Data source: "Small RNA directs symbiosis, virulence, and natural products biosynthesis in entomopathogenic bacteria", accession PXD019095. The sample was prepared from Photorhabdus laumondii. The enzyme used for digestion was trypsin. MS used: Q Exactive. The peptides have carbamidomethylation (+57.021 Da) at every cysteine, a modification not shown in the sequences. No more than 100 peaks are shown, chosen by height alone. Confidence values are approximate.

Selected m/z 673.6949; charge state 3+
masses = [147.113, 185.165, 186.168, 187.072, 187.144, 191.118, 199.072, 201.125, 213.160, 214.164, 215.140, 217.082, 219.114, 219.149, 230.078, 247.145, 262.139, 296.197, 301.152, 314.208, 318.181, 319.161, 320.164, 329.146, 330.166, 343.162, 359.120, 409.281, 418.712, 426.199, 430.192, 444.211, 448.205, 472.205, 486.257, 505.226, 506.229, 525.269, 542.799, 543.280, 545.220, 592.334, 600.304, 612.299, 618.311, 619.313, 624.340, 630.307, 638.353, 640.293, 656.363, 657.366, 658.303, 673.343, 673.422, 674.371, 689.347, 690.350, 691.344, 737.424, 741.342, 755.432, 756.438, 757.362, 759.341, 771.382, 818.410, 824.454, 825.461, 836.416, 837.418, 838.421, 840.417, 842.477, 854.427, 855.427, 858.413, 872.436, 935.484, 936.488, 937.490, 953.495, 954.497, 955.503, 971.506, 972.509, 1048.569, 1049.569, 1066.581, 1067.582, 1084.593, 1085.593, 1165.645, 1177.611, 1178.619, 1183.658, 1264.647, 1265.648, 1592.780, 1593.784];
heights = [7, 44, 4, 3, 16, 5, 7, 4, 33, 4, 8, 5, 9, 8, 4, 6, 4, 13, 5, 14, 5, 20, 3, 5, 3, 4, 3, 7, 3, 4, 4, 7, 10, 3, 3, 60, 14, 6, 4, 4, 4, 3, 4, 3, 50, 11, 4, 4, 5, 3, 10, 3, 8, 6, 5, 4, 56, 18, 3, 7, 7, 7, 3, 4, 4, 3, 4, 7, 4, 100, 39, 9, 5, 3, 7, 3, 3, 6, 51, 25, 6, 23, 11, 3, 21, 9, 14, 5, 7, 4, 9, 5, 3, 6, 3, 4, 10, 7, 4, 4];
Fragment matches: y8 = 836.416, y5 = 505.226, y7 = 689.347, y9 = 935.484, y6 = 618.311, a2 = 185.165, y8 13C = 837.418, b2 = 213.160, y9 13C = 936.488, y19++ = 953.495, b10 = 971.506, y3 = 319.161, y7 13C = 690.350, TI-CO internal = 187.144, b3 = 314.208, y5 13C = 506.229, y10 = 1048.569, b3-H2O = 296.197, y6 13C = 619.313, y12 = 1264.647, y4 = 448.205, b7 = 656.363, b10 13C = 972.509, b11 = 1084.593, y8 13C2 = 838.421, FA internal = 219.114, TI internal = 215.140, VF-CO internal = 219.149, b9-H2O = 824.454, SE-H2O internal = 199.072, y12 13C = 1265.648, b4-H2O = 409.281, b11-H2O = 1066.581, b8-H2O = 737.424, b8 = 755.432, y1 = 147.113, y9 13C2 = 937.490, y11 = 1177.611, VF internal = 247.145, y10 13C = 1049.569, SE internal = 217.082, y3-H2O = 301.152, FA-CO internal = 191.118, b11 13C = 1085.593, b7-H2O = 638.353, GGDV internal = 329.146, VFA internal = 318.181, a2 13C = 186.168, y16 13C = 1593.784, b12 = 1183.658, y4-H2O = 430.192, IGGD internal = 343.162, y2 = 262.139, b2 13C = 214.164, GGD internal = 230.078, y8-H2O = 818.410, b9-H2O 13C = 825.461, y6-H2O = 600.304, VT internal = 201.125, y16 = 1592.780, b11-H2O 13C = 1067.582, b8 13C = 756.438, GEGD internal = 359.120, GE internal = 187.072, y7 13C2 = 691.344, y8++ = 418.712, y11 13C = 1178.619, SEI internal = 330.166, b7 13C = 657.366, y3 13C = 320.164, b12-H2O = 1165.645
Peptide candidates:
1) IVTIGGDVSEIVFALGEGDK	almost certain
Modifications: none | Calculated monoisotopic mass: 2018.0572 Da | Error: +2.8 ppm | Intensity explained: 87% | Bond coverage: 17 of 19 | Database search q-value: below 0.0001 | Source protein: ABC transporter substrate-binding protein (GPY51_01920, A0A6L9JFC8) | Protein positions: 22-41 | Protein's organism: Photorhabdus laumondii | Measured neutral mass: 2018.063 Da | Order taken from the database: G5-D7